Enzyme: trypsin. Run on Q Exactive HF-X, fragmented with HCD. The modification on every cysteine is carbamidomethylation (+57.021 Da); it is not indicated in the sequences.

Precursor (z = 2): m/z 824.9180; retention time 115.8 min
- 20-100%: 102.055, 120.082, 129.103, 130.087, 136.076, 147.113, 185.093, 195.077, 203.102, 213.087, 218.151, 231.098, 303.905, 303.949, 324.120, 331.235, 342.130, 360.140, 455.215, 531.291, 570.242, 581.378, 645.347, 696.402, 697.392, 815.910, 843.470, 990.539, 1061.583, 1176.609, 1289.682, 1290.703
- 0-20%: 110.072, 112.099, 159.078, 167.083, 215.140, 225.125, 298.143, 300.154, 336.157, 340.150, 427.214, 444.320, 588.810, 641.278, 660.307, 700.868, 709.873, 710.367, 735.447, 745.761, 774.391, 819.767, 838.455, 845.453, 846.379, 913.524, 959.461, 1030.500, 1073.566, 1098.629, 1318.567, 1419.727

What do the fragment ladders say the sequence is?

The precursor ion at m/z 824.9180 carries charge 2+, so its neutral mass is 1647.821 Da.

We read the y series from the C-terminus, starting from water plus a proton (19.018):
y1 147.113: +128.095 = K
y2 218.151: +71.038 = A
y3 331.235: +113.084 = L/I
y4 444.320: +113.085 = L/I
y5 581.378: +137.058 = H
y6 696.402: +115.024 = D
y7 843.470: +147.068 = F
y8 990.539: +147.069 = F
y9 1061.583: +71.044 = A
y10 1176.609: +115.026 = D
y11 1289.682: +113.073 = L/I
Intact peptide (MH+) less the final y ion: 359.15 = an unassigned stretch

b series (read from the N-terminus; start 1.007, a proton):
b2 231.098: +230.091 = a gap, perhaps E + T, or M + V
b3 360.140: +129.042 = E

Combined: [230.091 Da]ELDAFFDHLLAK. These steps give only the mass of each gap. Read L as L or I.

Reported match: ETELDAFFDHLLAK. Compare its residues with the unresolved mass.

230.091: ET, 230.090 by calculation
Peptide mass: 1647.814 Da (calculated).

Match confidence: almost certain, 99%
Peak identities: 147.11 -> y1, 218.15 -> y2, 331.24 -> y3, 444.32 -> y4, 581.38 -> y5, 696.40 -> y6, 843.47 -> y7, 990.54 -> y8, 1061.58 -> y9, 531.29 -> y9++, 1176.61 -> y10, 588.81 -> y10++, 1289.68 -> y11, 645.35 -> y11++, 709.87 -> y12++, 231.10 -> b2, 360.14 -> b3, 129.10 -> y1-H2O, 130.09 -> y1-NH3, 700.87 -> y12-H2O++, 213.09 -> b2-H2O, 342.13 -> b3-H2O, 455.22 -> b4-H2O, 570.24 -> b5-H2O, 641.28 -> b6-H2O, 102.06 -> a1, 203.10 -> a2, 815.91 -> precursor-H2O++, 300.15 -> int LDA, 110.07 -> imm(H), 120.08 -> imm(F)